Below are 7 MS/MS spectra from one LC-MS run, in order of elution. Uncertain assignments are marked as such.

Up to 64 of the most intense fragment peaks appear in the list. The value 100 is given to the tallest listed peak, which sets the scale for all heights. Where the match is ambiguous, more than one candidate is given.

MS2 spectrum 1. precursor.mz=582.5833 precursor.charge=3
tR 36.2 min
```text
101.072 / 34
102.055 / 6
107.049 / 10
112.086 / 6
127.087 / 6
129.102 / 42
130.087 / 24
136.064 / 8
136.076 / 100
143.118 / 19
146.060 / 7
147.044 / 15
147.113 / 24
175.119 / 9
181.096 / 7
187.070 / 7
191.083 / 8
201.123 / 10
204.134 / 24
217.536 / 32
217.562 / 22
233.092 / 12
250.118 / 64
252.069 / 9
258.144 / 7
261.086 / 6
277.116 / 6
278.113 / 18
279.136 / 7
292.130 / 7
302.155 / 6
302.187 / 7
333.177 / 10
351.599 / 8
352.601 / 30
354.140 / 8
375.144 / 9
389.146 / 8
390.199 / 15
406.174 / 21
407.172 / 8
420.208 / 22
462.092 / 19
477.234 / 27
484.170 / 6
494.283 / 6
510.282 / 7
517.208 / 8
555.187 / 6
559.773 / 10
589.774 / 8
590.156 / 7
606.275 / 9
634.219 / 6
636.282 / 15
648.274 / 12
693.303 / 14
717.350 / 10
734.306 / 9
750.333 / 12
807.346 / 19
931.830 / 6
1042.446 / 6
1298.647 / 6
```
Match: NYQQNYQNSESGE[Carbamidomethyl]K
Reliability: 55%
Competing matches: NYQQNYQNSE[Carbamidomethyl]SGEK 20%
Localization is not certain.
Ions assigned for the first candidate: 101.072 (imm Q); 102.055 (imm E); 129.102 (y1-H2O); 130.087 (y1-NH3); 136.076 (imm Y); 147.113 (y1); 250.118 (a2); 261.086 (b2-NH3); 278.113 (b2); 292.130 (internal-YQ); 333.177 (y2); 389.146 (b3-NH3); 390.199 (y3); 406.174 (b3); 477.234 (y4); 517.208 (b4-NH3); 606.275 (y5); 648.274 (b5); 693.303 (y6); 807.346 (y7)

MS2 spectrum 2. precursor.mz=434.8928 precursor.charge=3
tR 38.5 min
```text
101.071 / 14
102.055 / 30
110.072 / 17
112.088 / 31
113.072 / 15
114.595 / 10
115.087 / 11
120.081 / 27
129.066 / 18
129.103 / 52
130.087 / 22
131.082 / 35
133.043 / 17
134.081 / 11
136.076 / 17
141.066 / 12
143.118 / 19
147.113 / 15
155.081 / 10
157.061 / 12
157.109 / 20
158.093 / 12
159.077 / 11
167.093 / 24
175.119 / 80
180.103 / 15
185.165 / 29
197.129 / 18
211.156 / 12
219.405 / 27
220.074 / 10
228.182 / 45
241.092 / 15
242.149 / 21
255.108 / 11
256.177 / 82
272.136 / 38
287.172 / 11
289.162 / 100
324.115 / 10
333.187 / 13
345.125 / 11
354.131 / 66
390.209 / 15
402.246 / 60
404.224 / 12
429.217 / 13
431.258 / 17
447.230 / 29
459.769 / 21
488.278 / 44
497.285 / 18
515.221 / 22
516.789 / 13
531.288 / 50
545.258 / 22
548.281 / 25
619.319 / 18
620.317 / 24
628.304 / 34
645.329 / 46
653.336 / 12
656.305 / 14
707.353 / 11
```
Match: [Carbamidomethyl]-TKEEINELNR
Reliability: 85%
Order not shown by the fragments: none
Ions assigned: 102.055 (imm E); 112.088 (imm R-NH3); 131.082 (a1); 157.109 (y1-H2O); 158.093 (y1-NH3); 159.077 (b1); 175.119 (y1); 272.136 (y2-NH3); 287.172 (b2); 289.162 (y2); 402.246 (y3); 429.217 (parent-NH3+++); 531.288 (y4); 545.258 (b4); 628.304 (y5-NH3); 645.329 (y5)

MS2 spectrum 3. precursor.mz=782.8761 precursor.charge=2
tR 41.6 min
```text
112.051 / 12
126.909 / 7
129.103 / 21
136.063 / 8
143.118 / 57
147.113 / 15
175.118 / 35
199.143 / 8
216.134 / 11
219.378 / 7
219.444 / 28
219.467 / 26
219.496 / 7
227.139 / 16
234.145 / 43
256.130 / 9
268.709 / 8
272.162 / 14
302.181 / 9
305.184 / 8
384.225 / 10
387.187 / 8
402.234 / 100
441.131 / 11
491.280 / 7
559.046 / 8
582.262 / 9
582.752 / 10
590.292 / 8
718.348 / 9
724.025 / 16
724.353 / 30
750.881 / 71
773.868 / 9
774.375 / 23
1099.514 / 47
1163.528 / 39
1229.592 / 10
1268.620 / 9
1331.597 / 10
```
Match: [Carbamidomethyl]-LTDC[Carbamidomethyl]VVM[Oxidation]RDPASK
Reliability: 70%
Ions assigned: 129.103 (y1-H2O); 143.118 (a1); 147.113 (y1); 199.143 (internal-VV); 216.134 (y2-H2O); 234.145 (y2); 256.130 (internal-PAS); 272.162 (b2); 305.184 (y3); 384.225 (y4-H2O); 387.187 (b3); 402.234 (y4); 582.262 (b9++); 750.881 (parent-CH4SO++); 773.868 (parent-H2O++); 774.375 (parent-NH3++); 1099.514 (b9-CH4SO); 1163.528 (b9); 1229.592 (y11-CH4SO); 1331.597 (b11)

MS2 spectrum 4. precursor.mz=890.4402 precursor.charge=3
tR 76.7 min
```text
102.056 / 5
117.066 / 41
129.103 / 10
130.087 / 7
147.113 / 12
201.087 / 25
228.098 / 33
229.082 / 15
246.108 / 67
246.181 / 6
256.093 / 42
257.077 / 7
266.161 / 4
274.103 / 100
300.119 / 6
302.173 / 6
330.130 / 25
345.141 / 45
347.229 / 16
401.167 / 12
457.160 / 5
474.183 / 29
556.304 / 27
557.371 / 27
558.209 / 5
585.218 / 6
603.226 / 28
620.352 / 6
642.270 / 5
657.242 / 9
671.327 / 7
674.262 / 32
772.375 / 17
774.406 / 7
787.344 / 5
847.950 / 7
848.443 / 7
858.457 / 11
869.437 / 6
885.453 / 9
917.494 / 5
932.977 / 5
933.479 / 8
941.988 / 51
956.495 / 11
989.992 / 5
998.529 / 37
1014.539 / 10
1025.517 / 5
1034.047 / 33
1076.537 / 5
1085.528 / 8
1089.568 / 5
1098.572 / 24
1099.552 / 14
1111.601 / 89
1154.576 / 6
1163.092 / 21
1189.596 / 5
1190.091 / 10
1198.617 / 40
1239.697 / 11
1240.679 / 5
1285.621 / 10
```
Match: [Carbamidomethyl]-SEAEEAITSFNGHKPPGSSEPITVK
Reliability: 40%
Competing matches: SE[Carbamidomethyl]AEEAITSFNGHKPPGSSEPITVK 30%
Localization is not certain.
Ions assigned for the first candidate: 102.056 (imm E); 117.066 (a1); 129.103 (y1-H2O); 130.087 (y1-NH3); 147.113 (y1); 201.087 (internal-EA); 246.108 (a2); 246.181 (y2); 256.093 (b2-H2O); 266.161 (internal-HK); 274.103 (b2); 302.173 (internal-ITS); 330.130 (internal-EAE); 345.141 (b3); 347.229 (y3); 401.167 (internal-AEEA); 474.183 (b4); 556.304 (y11++); 557.371 (y5); 585.218 (b5-H2O); 603.226 (b5); 620.352 (y12++); 674.262 (b6); 774.406 (y15++); 787.344 (b7); 847.950 (y16++); 917.494 (y9); 932.977 (y18-H2O++); 933.479 (y18-NH3++); 941.988 (y18++); 998.529 (y19++); 1014.539 (y10); 1034.047 (y20++); 1089.568 (y21-H2O++); 1098.572 (y21++); 1111.601 (y11); 1154.576 (y22-NH3++); 1163.092 (y22++); 1189.596 (y23-H2O++); 1190.091 (y23-NH3++); 1198.617 (y23++); 1239.697 (y12)

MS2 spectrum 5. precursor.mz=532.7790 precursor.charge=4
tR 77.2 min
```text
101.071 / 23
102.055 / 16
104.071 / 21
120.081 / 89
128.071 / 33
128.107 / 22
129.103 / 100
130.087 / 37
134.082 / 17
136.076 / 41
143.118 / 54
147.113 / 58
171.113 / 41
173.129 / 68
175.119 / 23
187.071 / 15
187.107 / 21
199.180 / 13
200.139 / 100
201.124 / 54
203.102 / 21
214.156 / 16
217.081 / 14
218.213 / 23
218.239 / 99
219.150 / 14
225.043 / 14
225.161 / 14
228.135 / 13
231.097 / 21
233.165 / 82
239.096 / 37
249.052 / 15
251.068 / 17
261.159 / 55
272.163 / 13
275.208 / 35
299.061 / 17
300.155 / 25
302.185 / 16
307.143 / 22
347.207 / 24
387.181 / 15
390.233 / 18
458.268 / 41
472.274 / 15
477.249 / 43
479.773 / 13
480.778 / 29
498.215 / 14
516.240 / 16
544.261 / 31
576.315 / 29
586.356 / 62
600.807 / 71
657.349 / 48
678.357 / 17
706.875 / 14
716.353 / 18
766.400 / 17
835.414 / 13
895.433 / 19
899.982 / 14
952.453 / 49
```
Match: VTEGLTDVILYH[Carbamidomethyl]QPDDKK
Reliability: 55%
Competing matches: VTEGLTDVILYHQPD[Carbamidomethyl]DKK 15%
Localization is not certain.
Ions assigned for the first candidate: 101.071 (imm Q); 102.055 (imm E); 129.103 (y1-H2O); 130.087 (y1-NH3); 136.076 (imm Y); 147.113 (y1); 173.129 (a2); 187.107 (y3-NH3++); 201.124 (b2); 272.163 (internal-GLT); 275.208 (y2); 300.155 (internal-EGL); 387.181 (b4); 390.233 (y3); 544.261 (y8++); 600.807 (y9++); 657.349 (y10++); 706.875 (y11++); 716.353 (b7); 899.982 (y15++)

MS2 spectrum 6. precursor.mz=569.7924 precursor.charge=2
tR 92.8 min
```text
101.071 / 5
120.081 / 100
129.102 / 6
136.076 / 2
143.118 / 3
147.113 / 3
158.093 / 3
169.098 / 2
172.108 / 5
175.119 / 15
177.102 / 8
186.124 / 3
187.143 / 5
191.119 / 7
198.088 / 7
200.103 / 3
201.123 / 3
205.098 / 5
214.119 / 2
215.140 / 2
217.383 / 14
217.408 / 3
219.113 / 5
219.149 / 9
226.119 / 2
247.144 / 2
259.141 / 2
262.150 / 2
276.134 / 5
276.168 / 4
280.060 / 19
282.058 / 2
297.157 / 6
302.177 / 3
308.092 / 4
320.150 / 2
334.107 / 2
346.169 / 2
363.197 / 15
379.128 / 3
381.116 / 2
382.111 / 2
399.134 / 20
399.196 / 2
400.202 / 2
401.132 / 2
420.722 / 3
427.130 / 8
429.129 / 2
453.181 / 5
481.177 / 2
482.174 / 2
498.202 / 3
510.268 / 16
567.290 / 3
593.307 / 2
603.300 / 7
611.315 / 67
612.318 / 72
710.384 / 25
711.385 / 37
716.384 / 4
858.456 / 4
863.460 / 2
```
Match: GFAFISFH[Carbamidomethyl]R
Reliability: 50%
Ions assigned: 120.081 (imm F); 158.093 (y1-NH3); 175.119 (y1); 177.102 (a2); 205.098 (b2); 276.134 (b3); 603.300 (y4); 716.384 (y5); 863.460 (y6)

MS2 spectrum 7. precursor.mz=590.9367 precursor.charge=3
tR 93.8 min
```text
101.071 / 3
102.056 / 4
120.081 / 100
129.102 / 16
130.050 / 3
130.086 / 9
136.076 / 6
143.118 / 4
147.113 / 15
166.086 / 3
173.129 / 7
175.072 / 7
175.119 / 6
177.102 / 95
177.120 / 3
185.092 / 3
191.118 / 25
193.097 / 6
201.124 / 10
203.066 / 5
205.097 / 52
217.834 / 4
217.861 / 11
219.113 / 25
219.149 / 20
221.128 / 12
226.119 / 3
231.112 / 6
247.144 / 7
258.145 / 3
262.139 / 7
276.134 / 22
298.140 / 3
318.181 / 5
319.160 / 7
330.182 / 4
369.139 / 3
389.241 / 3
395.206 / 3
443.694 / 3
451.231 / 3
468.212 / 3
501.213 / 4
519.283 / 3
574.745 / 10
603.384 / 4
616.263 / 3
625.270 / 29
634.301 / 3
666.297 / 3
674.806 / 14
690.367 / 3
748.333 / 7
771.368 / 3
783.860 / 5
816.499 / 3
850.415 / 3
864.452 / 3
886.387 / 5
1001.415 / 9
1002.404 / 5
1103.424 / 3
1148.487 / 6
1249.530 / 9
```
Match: GFAFVTFDDHDTVD[Carbamidomethyl]K
Reliability: 60%
Competing matches: GFAFVTFDDHD[Carbamidomethyl]TVDK 10%
Localization is not certain.
Ions assigned for the first candidate: 120.081 (imm F); 129.102 (y1-H2O); 130.086 (y1-NH3); 147.113 (y1); 173.129 (internal-VT-CO); 177.102 (a2); 191.118 (internal-FA-CO); 201.124 (internal-VT); 205.097 (b2); 219.113 (internal-FA); 219.149 (internal-FV-CO); 247.144 (internal-FV); 276.134 (b3); 318.181 (internal-AFV); 319.160 (y2); 443.694 (y7++); 501.213 (y8++); 519.283 (y4); 574.745 (y9++); 616.263 (y10-H2O++); 625.270 (y10++); 634.301 (y5); 666.297 (y11-NH3++); 674.806 (y11++); 748.333 (y12++); 771.368 (y6); 783.860 (y13++); 886.387 (y7); 1001.415 (y8); 1148.487 (y9); 1249.530 (y10)

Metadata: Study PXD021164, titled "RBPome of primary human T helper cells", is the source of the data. organism=Homo sapiens. The sample: material: CD4+ T helper cells (TH0 culture); treatment: UV crosslinking; extract: oligo-dT RNA interactome capture eluate, RNase treated. Proteolysis was carried out with trypsin. Setup: Q Exactive HF, HCD.